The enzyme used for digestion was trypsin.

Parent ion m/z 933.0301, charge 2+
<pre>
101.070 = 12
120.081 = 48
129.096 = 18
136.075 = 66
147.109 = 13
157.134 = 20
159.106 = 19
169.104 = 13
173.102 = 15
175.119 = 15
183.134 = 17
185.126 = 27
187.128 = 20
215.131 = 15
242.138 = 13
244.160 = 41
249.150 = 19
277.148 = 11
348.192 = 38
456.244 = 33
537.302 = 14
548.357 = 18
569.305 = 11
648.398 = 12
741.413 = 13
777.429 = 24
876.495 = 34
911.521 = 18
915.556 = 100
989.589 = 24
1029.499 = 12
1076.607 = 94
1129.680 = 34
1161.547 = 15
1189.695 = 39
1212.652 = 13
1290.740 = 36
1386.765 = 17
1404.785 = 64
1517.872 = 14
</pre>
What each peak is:
175.119  y1
548.357  y4
777.429  y6
989.589  y8
1076.607  y9
1189.695  y10
1290.740  y11
1404.785  y12
1517.872  y13
185.126  b2
348.192  b3
876.495  b8
1386.765  y12-H2O
157.134  a2
120.081  immonium F
136.075  immonium Y
Interpretation: AIYINTLSLVNDFIIR
Posterior probability: 99%
PTMs: none
Monoisotopic mass: 1864.0458 Da
Mass error: -0.1 ppm
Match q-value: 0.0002
Neutral mass: 1864.046 Da
Residues whose order the peaks leave open: A1-I2, L9-V10, N11-D12, F13-I15